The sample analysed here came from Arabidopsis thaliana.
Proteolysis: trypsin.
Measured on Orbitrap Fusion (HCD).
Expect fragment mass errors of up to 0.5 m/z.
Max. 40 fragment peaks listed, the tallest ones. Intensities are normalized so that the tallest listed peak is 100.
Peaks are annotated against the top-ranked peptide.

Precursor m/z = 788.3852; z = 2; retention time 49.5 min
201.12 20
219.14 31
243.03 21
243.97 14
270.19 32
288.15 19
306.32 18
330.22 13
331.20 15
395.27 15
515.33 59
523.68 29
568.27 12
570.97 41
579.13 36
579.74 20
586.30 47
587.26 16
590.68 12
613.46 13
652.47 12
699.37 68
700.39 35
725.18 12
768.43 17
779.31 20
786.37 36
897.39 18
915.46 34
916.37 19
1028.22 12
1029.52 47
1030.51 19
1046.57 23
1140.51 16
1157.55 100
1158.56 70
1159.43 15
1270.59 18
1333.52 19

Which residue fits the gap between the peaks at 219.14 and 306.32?
The gap comes to 87.18. The residue that fits is serine (S), residue mass 87.03.

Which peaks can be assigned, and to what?
219.14 y2 | 306.32 y3 | 586.30 b5 | 699.37 b6 | 786.37 b7 | 915.46 b8 | 1029.52 b9 | 515.33 b9++ | 1157.55 b10 | 1270.59 b11 | 201.12 y2-H2O | 288.15 y3-H2O | 568.27 b5-H2O | 768.43 b7-H2O | 897.39 b8-H2O | 1140.51 b10-NH3 | 395.27 a4 | 779.31 precursor-H2O++ | 587.26 b5 isotope | 700.39 b6 isotope | 916.37 b8 isotope | 1030.51 b9 isotope | 1158.56 b10 isotope

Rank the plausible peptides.
1. AVDHYLSENQISTV (0.99)

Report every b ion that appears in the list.
b5, b6, b7, b8, b9, b10 and b11.

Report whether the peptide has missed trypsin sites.
It has none.